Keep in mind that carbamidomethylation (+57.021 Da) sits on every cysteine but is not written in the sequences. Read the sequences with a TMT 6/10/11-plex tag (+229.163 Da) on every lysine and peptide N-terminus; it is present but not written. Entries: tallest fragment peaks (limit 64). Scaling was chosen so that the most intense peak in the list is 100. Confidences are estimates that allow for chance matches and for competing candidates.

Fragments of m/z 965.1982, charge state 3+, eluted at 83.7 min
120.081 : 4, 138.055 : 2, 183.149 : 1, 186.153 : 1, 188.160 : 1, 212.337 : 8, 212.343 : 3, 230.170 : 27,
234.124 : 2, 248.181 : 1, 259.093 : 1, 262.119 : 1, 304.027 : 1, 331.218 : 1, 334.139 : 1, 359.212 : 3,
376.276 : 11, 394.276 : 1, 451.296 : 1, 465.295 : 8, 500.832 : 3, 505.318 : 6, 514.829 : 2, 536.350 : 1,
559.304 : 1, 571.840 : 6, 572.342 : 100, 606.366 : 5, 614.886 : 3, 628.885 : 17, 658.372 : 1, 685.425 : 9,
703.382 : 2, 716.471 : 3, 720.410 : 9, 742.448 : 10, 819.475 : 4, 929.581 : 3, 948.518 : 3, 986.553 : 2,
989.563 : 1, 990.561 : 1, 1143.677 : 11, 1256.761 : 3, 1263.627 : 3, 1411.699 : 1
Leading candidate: EKVNVDIINFGEEEVNTEK
P(correct): 0.99
Not ruled out: none close
Mods: only the fixed ones
Chemical formula: C119[13C]12H212N27[15N]3O42
Calculated monoisotopic mass: 2892.5689 Da
Precursor mass error: +1.3 ppm
Explained intensity: 86%
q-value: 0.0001
From protein: 26S proteasome non-ATPase regulatory subunit 4 (Psmd4, O35226)
Protein positions: 134-152
Measured neutral mass: 2892.573 Da
Interpreted peaks: 376.276 y1, 505.318 y2, 606.366 y3, 720.410 y4, 819.475 y5, 948.518 y6, 1263.627 y9, 359.212 b1, 716.471 b2, 929.581 b4, 465.295 b4++, 514.829 b5++, 1143.677 b6, 572.342 b6++, 1256.761 b7, 628.885 b7++, 685.425 b8++, 742.448 b9++, 703.382 y4-NH3, 331.218 a1, 234.124 int NF-CO, 259.093 int EE, 262.119 int NF, 334.139 int FGE, 120.081 imm F, 230.170 cleaved tag

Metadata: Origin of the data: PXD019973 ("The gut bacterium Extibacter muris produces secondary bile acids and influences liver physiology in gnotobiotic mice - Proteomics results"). The sample was obtained from Mus musculus. Liver lysed in urea/CHAPS buffer, desalted, TMT-10-plex labelled; nano-UPLC (C18, 150 min gradient) on Q Exactive HF; search against mouse UniProt in ProteomeDiscoverer 2.2. Recorded for this sample: material: liver. Cleaved with trypsin. Analysis was carried out on Q Exactive HF.